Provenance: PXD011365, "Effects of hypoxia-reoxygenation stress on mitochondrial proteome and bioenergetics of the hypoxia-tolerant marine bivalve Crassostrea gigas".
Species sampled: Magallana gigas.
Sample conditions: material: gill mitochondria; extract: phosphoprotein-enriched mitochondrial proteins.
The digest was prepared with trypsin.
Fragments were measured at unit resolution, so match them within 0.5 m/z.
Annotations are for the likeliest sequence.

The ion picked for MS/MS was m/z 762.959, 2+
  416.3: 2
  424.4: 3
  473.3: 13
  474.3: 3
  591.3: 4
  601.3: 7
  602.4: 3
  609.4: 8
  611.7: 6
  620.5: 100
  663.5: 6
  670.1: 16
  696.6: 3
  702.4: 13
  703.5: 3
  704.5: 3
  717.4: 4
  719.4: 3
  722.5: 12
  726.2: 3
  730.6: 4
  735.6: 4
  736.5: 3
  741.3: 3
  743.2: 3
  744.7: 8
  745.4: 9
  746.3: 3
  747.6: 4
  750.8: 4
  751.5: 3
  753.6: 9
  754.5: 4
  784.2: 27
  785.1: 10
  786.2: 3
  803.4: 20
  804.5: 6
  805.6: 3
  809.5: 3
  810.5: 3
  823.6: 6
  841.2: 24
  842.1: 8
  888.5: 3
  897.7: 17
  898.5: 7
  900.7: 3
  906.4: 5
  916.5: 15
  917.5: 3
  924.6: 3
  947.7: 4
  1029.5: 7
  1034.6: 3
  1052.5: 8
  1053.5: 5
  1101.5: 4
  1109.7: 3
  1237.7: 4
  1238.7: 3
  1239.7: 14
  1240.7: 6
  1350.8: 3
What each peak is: 416.3 = y3+ | 473.3 = y4+ | 601.3 = y5+ | 702.4 = y6+ | 803.4 = y7+ | 916.5 = y8+ | 1029.5 = y9+ | 1239.7 = y11+ | 620.5 = y11++ | 670.1 = y12++ | 609.4 = b6+ | 722.5 = b7+ | 823.6 = b8+ | 924.6 = b9+ | 1052.5 = b10+ | 1109.7 = b11+ | 1237.7 = b12+ | 1350.8 = b13+ | 591.3 = b6-H2O+ | 1034.6 = b10-H2O+ | 474.3 = y4+ iso1 | 602.4 = y5+ iso1 | 703.5 = y6+ iso1 | 804.5 = y7+ iso1 | 917.5 = y8+ iso1 | 1053.5 = b10+ iso1 | 1238.7 = b12+ iso1 | 1240.7 = y11+ iso1
Putative peptide: SVVPILITTQGQIR
How sure: confident
Competing matches: none
Modified residues: none
Molecular formula: C68H121N19O20
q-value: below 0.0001
Order not fixed by the main ion series: S1-V2, P4-I5